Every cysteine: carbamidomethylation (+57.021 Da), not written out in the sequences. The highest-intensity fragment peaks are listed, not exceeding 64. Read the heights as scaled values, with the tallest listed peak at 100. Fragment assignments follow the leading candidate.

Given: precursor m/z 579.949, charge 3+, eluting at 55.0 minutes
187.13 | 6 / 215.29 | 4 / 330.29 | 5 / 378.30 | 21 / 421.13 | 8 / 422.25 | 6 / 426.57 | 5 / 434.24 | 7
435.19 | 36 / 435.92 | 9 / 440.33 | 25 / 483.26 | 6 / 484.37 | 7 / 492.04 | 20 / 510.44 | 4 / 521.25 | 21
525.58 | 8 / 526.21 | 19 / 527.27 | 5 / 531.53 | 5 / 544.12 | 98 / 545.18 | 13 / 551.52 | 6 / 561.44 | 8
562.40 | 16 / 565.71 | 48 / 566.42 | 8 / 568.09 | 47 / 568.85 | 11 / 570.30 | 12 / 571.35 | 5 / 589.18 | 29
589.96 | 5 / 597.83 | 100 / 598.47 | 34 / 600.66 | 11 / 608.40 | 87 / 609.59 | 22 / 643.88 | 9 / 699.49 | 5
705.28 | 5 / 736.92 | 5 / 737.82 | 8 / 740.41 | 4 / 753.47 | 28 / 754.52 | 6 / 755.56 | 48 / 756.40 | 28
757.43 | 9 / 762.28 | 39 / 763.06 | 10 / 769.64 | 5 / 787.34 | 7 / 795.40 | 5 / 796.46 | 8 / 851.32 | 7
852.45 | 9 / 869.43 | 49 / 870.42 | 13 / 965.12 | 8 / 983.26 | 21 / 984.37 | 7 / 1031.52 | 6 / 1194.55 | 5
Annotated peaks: y10^2+ at 597.83, b5 at 544.12, y5 at 608.40, y7 or b8 at 869.43, y6 at 755.56, b10^2+ at 565.71, y13^2+ at 762.28, y7^2+ or b8^2+ at 435.19, y13-18^2+ at 753.47, y4 at 521.25, y6^2+ at 378.30, b9 at 983.26, y8^2+ at 492.04, b5-18 at 526.21, b5 13C at 545.18, b12-18^2+ at 643.88, y7-17 at 852.45, b14^2+ at 796.46, y3 at 434.24, b9 13C at 984.37, b14-18^2+ at 787.34, a2 at 187.13, b13-18^2+ at 736.92, b5-18 13C at 527.27, y10 at 1194.55, b3 at 330.29, b2 at 215.29
Matches: {"TLDDVPDINFSSWTK": "99%"}
Mods: none
Molecular formula: C78H116N18O27
Backbone bonds with an ion: 9 of 14
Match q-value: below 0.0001
Observed mass: 1736.825 Da

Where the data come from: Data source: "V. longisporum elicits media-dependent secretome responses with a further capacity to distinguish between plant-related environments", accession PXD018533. organism=Verticillium longisporum. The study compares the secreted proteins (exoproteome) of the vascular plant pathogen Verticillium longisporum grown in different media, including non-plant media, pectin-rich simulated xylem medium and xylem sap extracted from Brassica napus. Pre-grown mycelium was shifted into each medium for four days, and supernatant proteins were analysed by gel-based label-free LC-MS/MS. Recorded for this sample: strain: Vl43; material: culture supernatant (exoproteome); medium: simulated xylem medium; time: 4 days in test medium after 4 days pre-culture. Proteolysis was carried out with trypsin. Instrument: LTQ Orbitrap Velos, CID. Low-resolution MS/MS; allow 0.5 m/z on fragment masses.